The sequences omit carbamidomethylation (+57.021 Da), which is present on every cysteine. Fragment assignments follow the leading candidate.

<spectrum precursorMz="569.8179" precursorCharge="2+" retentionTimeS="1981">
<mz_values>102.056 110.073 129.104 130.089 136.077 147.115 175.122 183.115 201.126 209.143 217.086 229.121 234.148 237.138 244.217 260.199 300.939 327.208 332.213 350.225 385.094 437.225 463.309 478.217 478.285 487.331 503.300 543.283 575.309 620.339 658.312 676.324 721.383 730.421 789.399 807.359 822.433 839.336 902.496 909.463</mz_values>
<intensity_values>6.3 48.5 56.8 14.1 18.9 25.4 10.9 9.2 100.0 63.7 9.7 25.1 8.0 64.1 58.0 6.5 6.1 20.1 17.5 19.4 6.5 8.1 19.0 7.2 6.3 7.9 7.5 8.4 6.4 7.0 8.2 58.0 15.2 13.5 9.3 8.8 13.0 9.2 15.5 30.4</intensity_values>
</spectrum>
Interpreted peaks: 237.14 (b2), 209.14 (a2), 676.32 (y6), 110.07 (immonium H), 327.21 (int. PTK), 350.23 (b3), 463.31 (b4), 332.21 (b3-H2O), 902.50 (y8), 543.28 (int. PTKTD), 658.31 (y6-H2O), 503.30 (b9++), 478.22 (y4)
Peptide call: HVLIPTKTDD
Estimated probability: 99%
Formula: C50H83N13O17 | Calculated monoisotopic mass: 1137.6030 Da | Precursor mass error: +16.0 ppm | Source protein: Pyruvate formate-lyase-activating enzyme (pflA, A0A1D2L398) | Residues: 174-183 | Organism: Brochothrix thermosphacta | Cleavage: one end was not made by the enzyme | Order not fixed by the main ion series: H1-V2, P5-T6, K7-D9

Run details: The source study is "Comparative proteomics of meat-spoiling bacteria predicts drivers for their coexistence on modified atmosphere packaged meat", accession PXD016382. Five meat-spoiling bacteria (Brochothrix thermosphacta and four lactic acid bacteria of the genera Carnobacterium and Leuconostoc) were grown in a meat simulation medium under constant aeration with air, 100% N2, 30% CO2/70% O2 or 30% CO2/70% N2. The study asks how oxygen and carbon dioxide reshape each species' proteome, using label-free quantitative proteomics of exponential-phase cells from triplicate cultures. The sample: material: bacterial cells; medium: meat simulation medium; time: exponential growth phase. The digesting enzyme was trypsin. Data were collected with HCD fragmentation on Q Exactive HF-X.